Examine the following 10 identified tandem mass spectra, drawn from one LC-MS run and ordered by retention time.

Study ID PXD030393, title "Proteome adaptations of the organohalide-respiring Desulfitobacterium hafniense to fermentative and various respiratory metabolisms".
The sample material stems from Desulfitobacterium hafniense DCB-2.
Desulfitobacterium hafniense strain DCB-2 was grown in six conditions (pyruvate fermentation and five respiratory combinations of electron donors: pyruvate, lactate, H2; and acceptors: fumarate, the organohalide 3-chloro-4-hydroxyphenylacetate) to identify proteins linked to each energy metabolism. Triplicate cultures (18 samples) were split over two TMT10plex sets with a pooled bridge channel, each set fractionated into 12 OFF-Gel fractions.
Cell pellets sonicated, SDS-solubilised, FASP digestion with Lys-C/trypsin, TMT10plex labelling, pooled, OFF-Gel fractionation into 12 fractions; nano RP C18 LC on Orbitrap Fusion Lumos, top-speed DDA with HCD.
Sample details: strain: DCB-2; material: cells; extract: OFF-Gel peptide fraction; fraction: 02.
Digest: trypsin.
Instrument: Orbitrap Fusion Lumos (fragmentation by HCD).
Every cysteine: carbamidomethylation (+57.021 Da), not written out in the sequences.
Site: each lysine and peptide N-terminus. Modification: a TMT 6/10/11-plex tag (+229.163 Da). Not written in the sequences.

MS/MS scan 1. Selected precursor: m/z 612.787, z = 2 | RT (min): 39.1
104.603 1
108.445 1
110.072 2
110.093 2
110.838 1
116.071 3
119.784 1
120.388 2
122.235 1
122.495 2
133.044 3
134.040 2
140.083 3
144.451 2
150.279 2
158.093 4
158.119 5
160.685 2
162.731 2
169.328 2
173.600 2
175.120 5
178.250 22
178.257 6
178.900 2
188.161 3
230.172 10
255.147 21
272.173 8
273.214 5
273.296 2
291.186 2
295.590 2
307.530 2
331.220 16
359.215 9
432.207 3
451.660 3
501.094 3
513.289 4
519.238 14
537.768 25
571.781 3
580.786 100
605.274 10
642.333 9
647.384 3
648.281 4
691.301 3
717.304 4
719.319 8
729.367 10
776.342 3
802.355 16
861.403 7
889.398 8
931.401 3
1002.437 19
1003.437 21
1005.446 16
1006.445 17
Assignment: EM(+15.99)AESCPR (0.99)
Modified residues: oxidation on M2
Elemental formula: C45[13C]4H82N13[15N]O18S2
Calculated mass: 1223.5477 Da
Matched intensity: 52%
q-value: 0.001
Labelled peaks:
ion	m/z
C(cam) immonium	133.044
y1-NH3	158.093
y1	175.120
cleaved tag	230.172
y2-NH3	255.147
y2	272.173
a1	331.220
b1	359.215
y3	432.207
b3-CH4SO	513.289
y4	519.238
p-CH4SO²⁺	580.786
b4-CH4SO	642.333
y5	648.281
y6	719.319
b5-CH4SO	729.367
y7-CH4SO	802.355
b6-CH4SO	889.398

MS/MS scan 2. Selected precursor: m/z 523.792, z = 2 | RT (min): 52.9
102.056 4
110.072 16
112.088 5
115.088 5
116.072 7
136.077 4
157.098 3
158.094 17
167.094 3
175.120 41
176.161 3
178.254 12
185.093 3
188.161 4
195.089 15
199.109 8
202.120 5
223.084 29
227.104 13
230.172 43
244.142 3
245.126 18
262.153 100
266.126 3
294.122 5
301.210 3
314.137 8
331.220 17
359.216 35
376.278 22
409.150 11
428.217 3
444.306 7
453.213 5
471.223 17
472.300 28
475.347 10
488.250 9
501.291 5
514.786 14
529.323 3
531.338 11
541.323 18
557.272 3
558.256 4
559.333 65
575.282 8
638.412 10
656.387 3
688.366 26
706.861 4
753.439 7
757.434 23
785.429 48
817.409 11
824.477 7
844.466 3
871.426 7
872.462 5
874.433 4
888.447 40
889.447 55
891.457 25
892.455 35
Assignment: ELSPESR (0.99)
Modified residues: only the fixed ones
Elemental formula: C41[13C]4H76N11[15N]O16
Calculated mass: 1045.5607 Da
Matched intensity: 62%
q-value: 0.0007
Labelled peaks:
ion	m/z
E immonium	102.056
R-NH3 immonium	112.088
internal-SP-CO	157.098
y1-NH3	158.094
y1	175.120
internal-SP	185.093
internal-PE-CO	199.109
internal-PE	227.104
cleaved tag	230.172
y2-H2O	244.142
y2-NH3	245.126
y2	262.153
internal-SPE	314.137
a1	331.220
b1	359.216
a2	444.306
y4-NH3	471.223
b2	472.300
y4	488.250
p-H2O²⁺	514.786
a3	531.338
b3-H2O	541.323
y5-H2O	557.272
y5-NH3	558.256
b3	559.333
y5	575.282
b4	656.387
y6	688.366
a5	757.434
b5	785.429
a6	844.466
b6	872.462

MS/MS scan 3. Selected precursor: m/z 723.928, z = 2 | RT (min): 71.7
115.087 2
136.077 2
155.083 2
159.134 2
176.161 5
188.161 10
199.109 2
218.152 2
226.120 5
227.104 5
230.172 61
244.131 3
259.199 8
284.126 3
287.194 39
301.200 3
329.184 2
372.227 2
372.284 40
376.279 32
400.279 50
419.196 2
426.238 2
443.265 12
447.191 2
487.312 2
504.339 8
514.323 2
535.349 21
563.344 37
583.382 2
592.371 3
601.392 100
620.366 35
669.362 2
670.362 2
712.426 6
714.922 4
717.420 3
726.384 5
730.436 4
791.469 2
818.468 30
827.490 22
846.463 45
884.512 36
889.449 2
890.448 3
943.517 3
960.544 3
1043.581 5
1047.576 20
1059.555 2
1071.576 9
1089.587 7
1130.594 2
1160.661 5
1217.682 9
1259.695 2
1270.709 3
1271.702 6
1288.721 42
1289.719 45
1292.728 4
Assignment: GLYGPEPQK (0.99)
Modified residues: only the fixed ones
Elemental formula: C61[13C]8H109N13[15N]2O18
Calculated mass: 1445.8284 Da
Matched intensity: 78%
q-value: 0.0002
Labelled peaks:
ion	m/z
Y immonium	136.077
internal-GP	155.083
internal-PE-CO	199.109
internal-PQ	226.120
internal-PE	227.104
cleaved tag	230.172
a1	259.199
internal-GPE	284.126
b1	287.194
a2	372.284
y1	376.279
b2	400.279
internal-YGPE	447.191
y2-NH3	487.312
y2	504.339
a3	535.349
b3	563.344
y3-H2O	583.382
a4	592.371
y3	601.392
b4	620.366
y4-H2O	712.426
p-H2O²⁺	714.922
b5	717.420
y4	730.436
a6	818.468
y5	827.490
b6	846.463
y6	884.512
b7	943.517
a8	1043.581
y7	1047.576
b8	1071.576
y8	1160.661

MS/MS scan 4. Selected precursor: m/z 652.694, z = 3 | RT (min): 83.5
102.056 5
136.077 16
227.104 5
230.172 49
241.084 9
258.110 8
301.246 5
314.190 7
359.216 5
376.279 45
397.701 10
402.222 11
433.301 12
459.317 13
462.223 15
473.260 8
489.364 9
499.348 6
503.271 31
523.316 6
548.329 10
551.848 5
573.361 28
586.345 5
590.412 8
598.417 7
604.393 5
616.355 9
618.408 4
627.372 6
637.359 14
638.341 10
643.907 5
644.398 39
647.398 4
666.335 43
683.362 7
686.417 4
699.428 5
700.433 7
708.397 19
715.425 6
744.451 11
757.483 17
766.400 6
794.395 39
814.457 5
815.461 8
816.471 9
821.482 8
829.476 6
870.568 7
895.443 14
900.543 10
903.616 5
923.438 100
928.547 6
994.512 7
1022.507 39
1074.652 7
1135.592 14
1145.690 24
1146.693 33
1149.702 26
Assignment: ESGYQEVLIANM(+15.99)K (0.99)
Modified residues: oxidation on M12
Elemental formula: C80[13C]8H144N18[15N]2O27S
Calculated mass: 1955.0440 Da
Matched intensity: 63%
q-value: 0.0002
Labelled peaks:
ion	m/z
E immonium	102.056
Y immonium	136.077
cleaved tag	230.172
internal-QE	258.110
b1	359.216
y1	376.279
y2-CH4SO	459.317
b3	503.271
y2	523.316
y3-CH4SO	573.361
y3	637.359
a4	638.341
y4-CH4SO	644.398
b4	666.335
y4	708.397
y5-CH4SO	757.483
a5	766.400
b5	794.395
y5	821.482
y6-CH4SO	870.568
a6	895.443
b6	923.438
a7	994.512
b7	1022.507
b8	1135.592

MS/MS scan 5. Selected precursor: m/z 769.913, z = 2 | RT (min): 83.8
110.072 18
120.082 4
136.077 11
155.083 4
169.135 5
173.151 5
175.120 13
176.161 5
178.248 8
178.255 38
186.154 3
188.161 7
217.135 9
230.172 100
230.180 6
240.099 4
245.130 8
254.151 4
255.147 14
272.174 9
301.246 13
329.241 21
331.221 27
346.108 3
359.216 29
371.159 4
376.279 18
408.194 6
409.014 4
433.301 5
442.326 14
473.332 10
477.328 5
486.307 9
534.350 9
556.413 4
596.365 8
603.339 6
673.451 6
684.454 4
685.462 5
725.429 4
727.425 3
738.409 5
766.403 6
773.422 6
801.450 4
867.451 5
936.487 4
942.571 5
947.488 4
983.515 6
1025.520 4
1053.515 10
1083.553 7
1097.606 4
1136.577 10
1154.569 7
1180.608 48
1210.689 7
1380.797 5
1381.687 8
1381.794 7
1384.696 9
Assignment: EPFYTGETLPR (0.99)
Modified residues: only the fixed ones
Elemental formula: C68[13C]4H108N15[15N]O21
Calculated mass: 1537.7979 Da
Matched intensity: 50%
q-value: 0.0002
Labelled peaks:
ion	m/z
F immonium	120.082
Y immonium	136.077
y1	175.120
cleaved tag	230.172
y2-NH3	255.147
y2	272.174
a1	331.221
b1	359.216
internal-PFY	408.194
y4	486.307
b3	603.339
a4	738.409
b4	766.403
y7	773.422
b5	867.451
y8	936.487
a7	1025.520
b7	1053.515
y9	1083.553
b8	1154.569
y10	1180.608

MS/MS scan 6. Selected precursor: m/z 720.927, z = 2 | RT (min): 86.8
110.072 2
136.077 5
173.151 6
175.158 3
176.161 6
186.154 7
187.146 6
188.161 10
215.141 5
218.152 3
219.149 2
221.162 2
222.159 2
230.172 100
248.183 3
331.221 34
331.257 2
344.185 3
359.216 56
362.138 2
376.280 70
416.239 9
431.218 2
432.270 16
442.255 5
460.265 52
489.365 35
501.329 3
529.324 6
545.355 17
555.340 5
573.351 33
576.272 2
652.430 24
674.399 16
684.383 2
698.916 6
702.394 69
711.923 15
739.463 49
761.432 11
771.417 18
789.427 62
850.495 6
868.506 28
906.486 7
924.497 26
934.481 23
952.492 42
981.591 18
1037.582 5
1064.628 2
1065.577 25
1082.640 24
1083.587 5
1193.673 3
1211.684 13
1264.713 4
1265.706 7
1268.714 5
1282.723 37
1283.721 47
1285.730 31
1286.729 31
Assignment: ETLESYIK (0.99)
Modified residues: only the fixed ones
Elemental formula: C60[13C]8H111N11[15N]2O20
Calculated mass: 1439.8277 Da
Matched intensity: 77%
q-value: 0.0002
Labelled peaks:
ion	m/z
Y immonium	136.077
internal-TL-CO	187.146
internal-TL	215.141
cleaved tag	230.172
a1	331.221
internal-TLE	344.185
b1	359.216
y1	376.280
internal-TLES	431.218
a2	432.270
b2-H2O	442.255
b2	460.265
y2	489.365
a3	545.355
b3-H2O	555.340
b3	573.351
y3	652.430
a4	674.399
b4-H2O	684.383
b4	702.394
p-H2O²⁺	711.923
y4	739.463
a5	761.432
b5-H2O	771.417
b5	789.427
y5-H2O	850.495
y5	868.506
a6	924.497
b6-H2O	934.481
b6	952.492
y6	981.591
a7	1037.582
y7-H2O	1064.628
b7	1065.577
y7	1082.640

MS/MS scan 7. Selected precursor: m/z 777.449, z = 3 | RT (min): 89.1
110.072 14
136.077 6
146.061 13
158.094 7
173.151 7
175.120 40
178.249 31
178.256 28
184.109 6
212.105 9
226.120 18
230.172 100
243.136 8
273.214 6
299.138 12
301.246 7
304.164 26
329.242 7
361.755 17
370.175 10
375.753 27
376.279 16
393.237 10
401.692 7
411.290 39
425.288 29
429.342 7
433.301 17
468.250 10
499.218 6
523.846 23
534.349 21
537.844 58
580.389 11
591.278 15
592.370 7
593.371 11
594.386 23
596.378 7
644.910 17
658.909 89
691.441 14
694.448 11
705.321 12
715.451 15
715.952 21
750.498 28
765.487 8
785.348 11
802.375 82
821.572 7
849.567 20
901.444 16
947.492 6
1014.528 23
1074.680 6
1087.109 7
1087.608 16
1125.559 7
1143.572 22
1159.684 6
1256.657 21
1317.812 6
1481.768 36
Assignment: YKVPQLEIVPNSAEER (0.99)
Modified residues: only the fixed ones
Elemental formula: C99[13C]8H174N24[15N]2O31
Calculated mass: 2329.3047 Da
Matched intensity: 69%
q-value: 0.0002
Labelled peaks:
ion	m/z
Y immonium	136.077
y1-NH3	158.094
y1	175.120
internal-PN-CO	184.109
internal-PN	212.105
internal-PQ	226.120
cleaved tag	230.172
internal-LE	243.136
internal-PNS	299.138
y2	304.164
internal-PNSA	370.175
b2²⁺	375.753
b1	393.237
y7²⁺	401.692
b3²⁺	425.288
internal-PQLE	468.250
internal-PNSAE	499.218
b5²⁺	537.844
y5	591.278
b6²⁺	594.386
b7²⁺	658.909
y6	705.321
b8²⁺	715.451
b8²⁺+i	715.952
b2	750.498
y7-NH3	785.348
y7	802.375
a3	821.572
b3	849.567
y8	901.444
y9	1014.528
b5	1074.680
y10-H2O	1125.559
y10	1143.572
y11	1256.657
y13	1481.768

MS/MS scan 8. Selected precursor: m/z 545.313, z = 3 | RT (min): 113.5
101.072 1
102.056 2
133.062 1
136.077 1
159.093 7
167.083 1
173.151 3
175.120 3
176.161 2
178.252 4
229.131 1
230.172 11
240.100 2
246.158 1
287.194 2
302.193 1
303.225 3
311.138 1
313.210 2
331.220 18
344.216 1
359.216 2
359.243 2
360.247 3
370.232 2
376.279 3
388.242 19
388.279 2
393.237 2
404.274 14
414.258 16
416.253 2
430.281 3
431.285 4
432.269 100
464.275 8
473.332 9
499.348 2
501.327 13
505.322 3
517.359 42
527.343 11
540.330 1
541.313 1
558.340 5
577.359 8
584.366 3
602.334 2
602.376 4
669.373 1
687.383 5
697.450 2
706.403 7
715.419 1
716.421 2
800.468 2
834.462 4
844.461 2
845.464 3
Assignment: YALEQLEQALAR (0.90)
Modified residues: only the fixed ones
Elemental formula: C70[13C]4H121N18[15N]O22
Calculated mass: 1632.9038 Da
Matched intensity: 18%
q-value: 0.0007
Labelled peaks:
ion	m/z
Q immonium	101.072
E immonium	102.056
Y immonium	136.077
y1	175.120
y2-NH3	229.131
cleaved tag	230.172
y2	246.158
y3	359.243
b1	393.237
y4	430.281
b2	464.275
y5-NH3	541.313
y5	558.340
b3	577.359
y6-H2O	669.373
y6	687.383
b4	706.403
y7	800.468
b5	834.462

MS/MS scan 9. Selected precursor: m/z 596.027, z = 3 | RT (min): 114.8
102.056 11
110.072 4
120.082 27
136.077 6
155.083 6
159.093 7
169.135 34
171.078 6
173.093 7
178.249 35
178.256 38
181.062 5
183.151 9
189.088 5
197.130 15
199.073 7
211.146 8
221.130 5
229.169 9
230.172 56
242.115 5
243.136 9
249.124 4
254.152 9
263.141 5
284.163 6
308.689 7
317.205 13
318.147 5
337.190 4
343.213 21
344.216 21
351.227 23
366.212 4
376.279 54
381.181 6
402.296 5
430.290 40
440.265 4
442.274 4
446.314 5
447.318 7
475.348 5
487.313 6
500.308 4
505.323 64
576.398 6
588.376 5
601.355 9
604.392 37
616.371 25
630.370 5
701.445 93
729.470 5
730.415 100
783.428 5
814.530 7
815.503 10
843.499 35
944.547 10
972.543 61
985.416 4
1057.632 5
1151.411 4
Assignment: SLWNLELPVEK (0.99)
Modified residues: only the fixed ones
Elemental formula: C78[13C]8H138N16[15N]2O22
Calculated mass: 1785.0442 Da
Matched intensity: 69%
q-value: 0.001
Labelled peaks:
ion	m/z
E immonium	102.056
W immonium	159.093
internal-PV-CO	169.135
internal-LP-CO	183.151
internal-PV	197.130
internal-LP	211.146
cleaved tag	230.172
internal-LE	243.136
b1	317.205
y4²⁺	351.227
y1	376.279
a2	402.296
b2	430.290
y2-H2O	487.313
y2	505.323
a3	588.376
y3	604.392
b3	616.371
y4	701.445
b4	730.415
y5	814.530
a5	815.503
b5	843.499
a6	944.547
b6	972.543

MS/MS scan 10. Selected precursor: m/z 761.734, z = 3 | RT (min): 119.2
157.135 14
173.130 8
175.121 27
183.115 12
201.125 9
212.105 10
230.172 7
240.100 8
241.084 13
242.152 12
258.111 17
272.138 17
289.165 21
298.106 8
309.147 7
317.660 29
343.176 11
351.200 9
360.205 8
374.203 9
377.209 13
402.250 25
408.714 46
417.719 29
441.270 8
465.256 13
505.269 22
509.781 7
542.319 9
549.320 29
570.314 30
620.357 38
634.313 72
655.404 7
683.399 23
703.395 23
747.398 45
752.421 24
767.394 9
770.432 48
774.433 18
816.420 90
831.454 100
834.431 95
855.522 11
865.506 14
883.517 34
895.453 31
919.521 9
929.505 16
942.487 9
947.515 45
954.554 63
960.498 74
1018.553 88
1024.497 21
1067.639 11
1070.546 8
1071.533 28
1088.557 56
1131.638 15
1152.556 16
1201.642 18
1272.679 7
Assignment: M(+15.99)QEISLAIQEGAM(+15.99)AFLNR (0.99)
Modified residues: oxidation on M1 and oxidation on M13
Elemental formula: C95[13C]4H164N25[15N]O31S2
Calculated mass: 2282.1602 Da
Matched intensity: 80%
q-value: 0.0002
Labelled peaks:
ion	m/z
internal-IS-CO	173.130
y1	175.121
internal-IS-H2O	183.115
internal-IS	201.125
cleaved tag	230.172
internal-QE-H2O	240.100
internal-IQ	242.152
internal-QE	258.111
y2-NH3	272.138
y2	289.165
b1	377.209
y3	402.250
b2-CH4SO	441.270
b2	505.269
y4	549.320
b3-CH4SO	570.314
y5	620.357
b3	634.313
b4-CH4SO	683.399
y6-CH4SO	703.395
b4	747.398
y6	767.394
b5-CH4SO	770.432
y7-CH4SO	774.433
b5-H2O	816.420
y8-CH4SO	831.454
b5	834.431
b6-CH4SO	883.517
y8	895.453
a6	919.521
b6-H2O	929.505
b6	947.515
b7-CH4SO	954.554
y9-CH4SO	960.498
b7	1018.553
y9	1024.497
b8-CH4SO	1067.639
y10-CH4SO	1088.557
b8	1131.638
y10	1152.556
y11-CH4SO	1201.642
y12-CH4SO	1272.679